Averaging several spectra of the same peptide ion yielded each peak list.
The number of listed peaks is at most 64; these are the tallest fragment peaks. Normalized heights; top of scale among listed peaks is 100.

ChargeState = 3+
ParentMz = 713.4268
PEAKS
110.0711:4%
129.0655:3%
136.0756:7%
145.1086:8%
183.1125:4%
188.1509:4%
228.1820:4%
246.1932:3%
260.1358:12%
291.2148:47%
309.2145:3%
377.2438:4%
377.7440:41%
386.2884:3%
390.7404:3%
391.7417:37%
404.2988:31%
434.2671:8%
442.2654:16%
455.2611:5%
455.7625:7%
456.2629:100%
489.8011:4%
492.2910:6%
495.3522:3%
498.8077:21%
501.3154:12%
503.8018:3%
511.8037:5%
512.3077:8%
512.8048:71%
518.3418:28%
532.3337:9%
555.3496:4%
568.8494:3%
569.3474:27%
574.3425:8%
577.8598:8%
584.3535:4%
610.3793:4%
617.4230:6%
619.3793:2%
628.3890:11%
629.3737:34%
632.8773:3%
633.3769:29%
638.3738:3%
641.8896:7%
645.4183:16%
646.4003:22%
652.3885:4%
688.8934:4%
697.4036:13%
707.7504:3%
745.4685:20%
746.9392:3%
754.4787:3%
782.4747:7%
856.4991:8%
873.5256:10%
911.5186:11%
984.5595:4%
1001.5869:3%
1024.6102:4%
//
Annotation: y_1 (291.2148); y_2 (404.2988); y_3 (518.3418); y_4 (646.4003); y_5 (745.4685); y_6 (873.5256); y_7 (1001.5869); b_1 (260.1358); b_2 (532.3337); b_3 (645.4183); b_4 (782.4747); b_4²⁺ (391.7417); b_5 (911.5186); b_5²⁺ (456.2629); b_6 (1024.6102); b_6²⁺ (512.8048); b_7²⁺ (569.3474); b_8²⁺ (633.3769); b_9²⁺ (697.4036); b_10²⁺ (746.9392); y_2-H2O (386.2884); y_4-NH3 (629.3737); y_6-NH3 (856.4991); y_7-NH3 (984.5595); b_3-NH3 (628.3890); b_6-H2O²⁺ (503.8018); b_9-NH3²⁺ (688.8934); a_3 (617.4230); a_4 (754.4787); precursor-NH3³⁺ (707.7504); int. VQNL (455.2611); int. K[iTRAQ4plex]LHE (652.3885); imm(H) (110.0711); intact tag (145.1086)
Peptide matches:
1. [iTRAQ4plex]-DK[iTRAQ4plex]LHEILQQVQNLK[iTRAQ4plex]: almost certain
Modified residues: an iTRAQ 4-plex tag on the N-terminus, an iTRAQ 4-plex tag on K2 and an iTRAQ 4-plex tag on K14
Monoisotopic mass: 2137.2585 Da
Explained intensity: 74%
Order not shown by the fragments: none

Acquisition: This one is from Plasmodium falciparum. Ions fragmented via HCD.